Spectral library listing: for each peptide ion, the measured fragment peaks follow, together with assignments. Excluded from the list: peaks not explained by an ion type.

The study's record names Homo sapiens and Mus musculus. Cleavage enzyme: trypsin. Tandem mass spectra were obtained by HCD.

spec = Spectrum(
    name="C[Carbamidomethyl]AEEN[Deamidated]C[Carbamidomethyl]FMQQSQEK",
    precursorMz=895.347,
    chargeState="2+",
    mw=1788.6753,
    mz_values=[102.056, 129.102, 130.087, 133.043, 147.113, 201.087, 204.080, 216.098, 232.075, 258.145, 259.094, 276.065, 276.156, 333.123, 343.105, 361.118, 387.186, 404.217, 472.153, 490.161, 491.247, 601.290, 602.281, 619.303, 730.333, 747.358, 860.398, 861.395, 878.411, 1025.473, 1185.504, 1300.533, 1429.567],
    intensity_values=[88, 200, 132, 248, 271, 105, 999, 256, 901, 82, 161, 73, 115, 59, 87, 894, 90, 111, 56, 141, 461, 98, 130, 239, 191, 338, 128, 141, 829, 367, 143, 357, 167],
    label=["imm E", "y1-H2O", "y1-NH3", "a1", "y1", "int(AE)", "a2", "int(QS)", "b2", "y2-H2O", "int(EE)", "int(N[Deamidated]C[Carbamidomethyl])", "y2", "a3", "b3-H2O", "b3", "y3-NH3", "y3", "b4-H2O", "b4", "y4", "y5-H2O", "y5-NH3", "y5", "y6-NH3", "y6", "y7-H2O", "y7-H2O 13C", "y7", "y8", "y9", "y10", "y11"]
)
ID confidence: secure